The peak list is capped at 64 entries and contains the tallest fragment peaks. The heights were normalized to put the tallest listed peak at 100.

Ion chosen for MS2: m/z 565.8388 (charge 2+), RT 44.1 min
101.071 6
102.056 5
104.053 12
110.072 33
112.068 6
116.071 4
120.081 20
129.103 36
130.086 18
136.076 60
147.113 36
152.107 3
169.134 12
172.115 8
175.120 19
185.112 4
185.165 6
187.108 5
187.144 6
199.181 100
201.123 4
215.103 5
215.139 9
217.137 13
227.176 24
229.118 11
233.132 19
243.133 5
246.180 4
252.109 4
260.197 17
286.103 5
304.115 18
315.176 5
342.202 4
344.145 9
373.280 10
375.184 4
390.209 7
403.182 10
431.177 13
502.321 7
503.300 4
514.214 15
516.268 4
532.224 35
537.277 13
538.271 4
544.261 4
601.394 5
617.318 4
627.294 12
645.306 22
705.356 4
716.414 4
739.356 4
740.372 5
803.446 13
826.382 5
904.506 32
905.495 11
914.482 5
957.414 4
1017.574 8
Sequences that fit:
1) ILTSDVEIIK, almost certain, 99%
Explained intensity: 46%
Bond coverage: 9 of 9
From protein: Capsule assembly Wzi family protein (TPE_1931, S5ZVR6)
Residues: 528-537
Precursor neutral mass: 1129.663 Da
Order not fixed by the main ion series: none
Peak annotations: 199.181 (a2+) | 129.103 (y1-H2O+) | 147.113 (y1+) | 904.506 (y8+) | 227.176 (b2+) | 304.115 (internal TSD) | 130.086 (y1-NH3+) | 260.197 (y2+) | 431.177 (internal SDVE) | 803.446 (y7+) | 373.280 (y3+) | 403.182 (internal TSDV) | 344.145 (internal DVE) | 1017.574 (y9+) | 502.321 (y4+) | 601.394 (y5+) | 740.372 (b7-H2O+) | 102.056 (imm. E) | 286.103 (internal TSD-H2O) | 342.202 (internal VEI) | 716.414 (y6+)

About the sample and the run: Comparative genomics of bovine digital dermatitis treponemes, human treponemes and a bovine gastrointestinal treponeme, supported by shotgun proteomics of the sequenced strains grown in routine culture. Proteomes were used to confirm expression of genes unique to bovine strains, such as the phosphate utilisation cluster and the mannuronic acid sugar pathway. The sample: organism: Treponema pedis; material: cell pellet. Proteins were cut into peptides with trypsin. Instrument = Q Exactive.